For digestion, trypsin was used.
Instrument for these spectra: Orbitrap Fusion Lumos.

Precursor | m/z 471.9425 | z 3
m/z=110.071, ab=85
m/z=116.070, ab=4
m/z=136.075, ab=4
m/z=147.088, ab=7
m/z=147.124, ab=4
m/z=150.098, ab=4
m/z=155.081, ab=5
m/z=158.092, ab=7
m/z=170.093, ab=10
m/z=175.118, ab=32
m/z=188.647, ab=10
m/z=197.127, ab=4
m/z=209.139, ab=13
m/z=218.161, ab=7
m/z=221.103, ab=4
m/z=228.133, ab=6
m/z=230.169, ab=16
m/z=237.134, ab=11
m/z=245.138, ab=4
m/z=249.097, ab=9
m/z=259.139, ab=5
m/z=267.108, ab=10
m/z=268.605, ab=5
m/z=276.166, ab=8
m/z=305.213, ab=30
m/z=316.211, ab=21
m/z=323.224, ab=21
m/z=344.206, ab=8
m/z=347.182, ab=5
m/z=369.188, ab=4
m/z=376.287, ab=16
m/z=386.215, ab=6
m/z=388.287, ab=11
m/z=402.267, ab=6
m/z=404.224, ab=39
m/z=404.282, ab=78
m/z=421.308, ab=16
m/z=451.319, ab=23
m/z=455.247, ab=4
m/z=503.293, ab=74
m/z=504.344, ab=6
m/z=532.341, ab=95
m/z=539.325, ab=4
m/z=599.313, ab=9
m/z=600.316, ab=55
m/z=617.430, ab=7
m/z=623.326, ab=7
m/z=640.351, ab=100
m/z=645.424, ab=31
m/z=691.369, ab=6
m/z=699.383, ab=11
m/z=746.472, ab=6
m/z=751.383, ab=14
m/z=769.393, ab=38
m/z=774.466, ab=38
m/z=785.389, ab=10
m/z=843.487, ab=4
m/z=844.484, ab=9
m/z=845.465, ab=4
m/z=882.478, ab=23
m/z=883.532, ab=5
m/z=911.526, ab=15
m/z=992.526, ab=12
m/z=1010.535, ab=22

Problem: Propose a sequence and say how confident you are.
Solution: [TMTpro]-VQLEHVQTR (high)

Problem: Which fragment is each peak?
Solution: 110.071 -> imm(H); 158.092 -> y1-NH3; 175.118 -> y1; 209.139 -> int. HV-CO; 228.133 -> int. VQ; 237.134 -> int. HV; 249.097 -> int. EH-H2O; 259.139 -> y2-NH3; 267.108 -> int. EH; 276.166 -> y2; 305.213 -> intact tag; 376.287 -> a1; 386.215 -> y3-H2O; 404.224 -> y3; 404.282 -> b1; 503.293 -> y4; 504.344 -> a2; 532.341 -> b2; 617.430 -> a3; 623.326 -> y5-NH3; 640.351 -> y5; 645.424 -> b3; 746.472 -> a4; 751.383 -> y6-H2O; 769.393 -> y6; 774.466 -> b4; 882.478 -> y7; 883.532 -> a5; 911.526 -> b5; 992.526 -> y8-H2O; 1010.535 -> y8

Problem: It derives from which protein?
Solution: E3 ubiquitin-protein ligase BRE1B (Rnf40, Q3U319), residues 875 to 883.

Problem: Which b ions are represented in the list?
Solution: b1, b2, b3, b4 and b5.

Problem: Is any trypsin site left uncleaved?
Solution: No missed sites.

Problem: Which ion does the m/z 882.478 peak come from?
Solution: The ion at m/z 882.478 is y7, corresponding to the last 7 residues (LEHVQTR), charge 1+.